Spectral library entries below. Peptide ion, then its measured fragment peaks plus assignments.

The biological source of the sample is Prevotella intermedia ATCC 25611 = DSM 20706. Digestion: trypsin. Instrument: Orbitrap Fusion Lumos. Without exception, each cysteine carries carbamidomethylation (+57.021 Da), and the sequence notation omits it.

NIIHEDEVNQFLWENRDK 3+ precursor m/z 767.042
110.071 12 imm. H
120.081 27 imm. F
159.092 12 imm. W
200.139 61 a(2)
228.134 37 b(2)
243.109 10 int NQ
251.150 9 int IH
267.109 7 int HE
341.219 7 b(3)
424.207 12 y(6) 2+
478.278 7 b(4)
480.749 8 y(7) 2+
511.179 8 int HEDE
532.284 24 y(4)
532.755 8 b(9) 2+
596.784 10 b(10) 2+
607.321 8 b(5)
610.247 8
653.639 10 y(15) 3+
661.327 34 y(5)
719.312 10
722.347 9 b(6)
830.383 10 y(6)-NH3
832.394 7
837.375 8
847.406 100 y(6)
851.390 39 b(7)
911.424 13 y(14) 2+
950.458 37 b(8)
960.489 62 y(7)
971.444 10 y(15)-NH3 2+
979.954 28 y(15) 2+
980.455 39 y(15) 2+ 13C
1036.496 11 y(16) 2+
1064.500 20 b(9)
1107.557 32 y(8)
1192.559 19 b(10)
1235.616 9 y(9)
1339.627 7 b(11)
1349.658 10 y(10)
Reliability: 99%

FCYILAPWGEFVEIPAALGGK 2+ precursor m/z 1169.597
120.080 7 imm. F
136.075 13 imm. Y
165.102 9
171.091 7
178.247 10
228.134 7 int LGG
240.134 8 int PAA
261.155 13 y(3)
277.154 7 int YI
284.139 8 int PW
308.106 42 b(2)
324.101 9 int CY
327.202 11
374.239 8 y(4)
379.143 7
380.160 19
437.185 18 int CYI
445.277 7 y(5)
451.197 7
470.203 18 int PWGE
471.170 33 b(3)
508.222 7
539.231 7
584.253 12 b(4)
613.366 100 y(7)
617.272 9 int PWGEF
688.375 7
716.340 13 int PWGEFV
726.450 17 y(8)
845.382 27
855.493 11 y(9)
954.561 8 y(10)
958.464 19
1029.501 6
1101.628 7 y(11)
1261.659 13
1287.689 8 y(13)
1570.822 35 y(15)
1849.114 10
1913.098 6
Reliability: 99%